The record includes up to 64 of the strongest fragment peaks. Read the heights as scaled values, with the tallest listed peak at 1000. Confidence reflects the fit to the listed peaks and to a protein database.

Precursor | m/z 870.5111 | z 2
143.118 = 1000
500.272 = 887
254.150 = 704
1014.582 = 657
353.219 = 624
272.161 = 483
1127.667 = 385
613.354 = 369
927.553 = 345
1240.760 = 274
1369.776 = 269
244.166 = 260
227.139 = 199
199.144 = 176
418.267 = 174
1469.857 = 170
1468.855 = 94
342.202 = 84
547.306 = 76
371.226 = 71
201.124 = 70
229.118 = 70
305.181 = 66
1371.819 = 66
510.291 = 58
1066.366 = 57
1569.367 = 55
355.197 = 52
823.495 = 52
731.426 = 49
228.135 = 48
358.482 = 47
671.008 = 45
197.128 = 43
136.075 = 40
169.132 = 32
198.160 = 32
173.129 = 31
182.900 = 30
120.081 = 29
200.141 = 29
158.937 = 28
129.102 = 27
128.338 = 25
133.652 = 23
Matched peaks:
y3 +GTK	305.181
y4 +L	418.267
y5 +E	547.306
y7 +AL	731.426
y9 +PV	927.553
y10 +S	1014.582
y11 +I	1127.667
y12 +L	1240.760
y13 +E	1369.776
y14 +V	1468.855
b2 +(+57.02)-IT	272.161
b3 +V	371.226
b4 +E	500.272
b5 +L	613.354
y1-H2O	129.102
b2-H2O	254.150
b3-H2O	353.219
a1	143.118
a2	244.166
int PV-CO	169.132
int TV-CO	173.129
int PV	197.128
int TV	201.124
int VE	229.118
int VEL	342.202
int SPVA	355.197
int PVALE	510.291
Shortlist:
1) (+57.02)-ITVELISPVALELGTK	leaning

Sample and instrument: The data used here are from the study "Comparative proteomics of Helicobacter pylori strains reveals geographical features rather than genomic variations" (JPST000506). Recorded for this sample: organism: Helicobacter pylori. Protease for the digest: trypsin.